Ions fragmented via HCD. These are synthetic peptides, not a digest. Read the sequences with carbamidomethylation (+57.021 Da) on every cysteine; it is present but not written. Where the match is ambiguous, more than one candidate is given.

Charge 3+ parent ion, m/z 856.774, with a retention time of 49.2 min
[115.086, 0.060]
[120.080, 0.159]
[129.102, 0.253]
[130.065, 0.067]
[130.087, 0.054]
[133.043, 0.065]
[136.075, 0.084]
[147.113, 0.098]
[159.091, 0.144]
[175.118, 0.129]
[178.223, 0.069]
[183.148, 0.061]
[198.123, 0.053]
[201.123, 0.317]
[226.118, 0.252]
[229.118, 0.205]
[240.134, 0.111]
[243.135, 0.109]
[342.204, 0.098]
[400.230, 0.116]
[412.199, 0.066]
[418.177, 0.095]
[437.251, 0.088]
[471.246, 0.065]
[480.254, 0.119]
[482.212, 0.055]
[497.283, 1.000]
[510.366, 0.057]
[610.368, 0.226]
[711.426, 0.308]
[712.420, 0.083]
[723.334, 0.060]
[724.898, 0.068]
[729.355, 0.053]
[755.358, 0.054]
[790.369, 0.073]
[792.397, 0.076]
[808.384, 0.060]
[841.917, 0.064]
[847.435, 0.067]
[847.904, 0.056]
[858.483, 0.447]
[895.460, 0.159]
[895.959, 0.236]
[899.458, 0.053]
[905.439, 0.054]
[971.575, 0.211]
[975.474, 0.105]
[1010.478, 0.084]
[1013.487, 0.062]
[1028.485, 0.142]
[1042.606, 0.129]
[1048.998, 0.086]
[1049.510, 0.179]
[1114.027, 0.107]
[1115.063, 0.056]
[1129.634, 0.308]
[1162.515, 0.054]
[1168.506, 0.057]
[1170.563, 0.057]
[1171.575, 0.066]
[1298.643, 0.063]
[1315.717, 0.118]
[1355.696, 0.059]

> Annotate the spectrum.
{"y1": 175.118, "y3": 400.230, "y4": 497.283, "y5": 610.368, "y6": 711.426, "y7": 858.483, "y8": 971.575, "y9": 1042.606, "y10": 1129.634, "y11": 1315.717, "b3": 418.177, "b6": 729.355, "b9": 1028.485, "y4-NH3": 480.254, "b2-H2O": 240.134, "b9-H2O": 1010.478, "b13-NH3++": 755.358, "b14-H2O++": 790.369, "QP-CO internal": 198.123, "QP internal": 226.118, "PQW internal": 412.199, "imm. F": 120.080, "imm. C(cam)": 133.043, "imm. W": 159.091}

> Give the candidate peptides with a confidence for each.
EKCPTLNGQPQWSALFTLPPQR
Reliability: almost certain, 99%

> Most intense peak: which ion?
Identity of m/z 497.283: y4 - the last 4 residues (PPQR), charge 1+.

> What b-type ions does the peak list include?
b3, b6 and b9.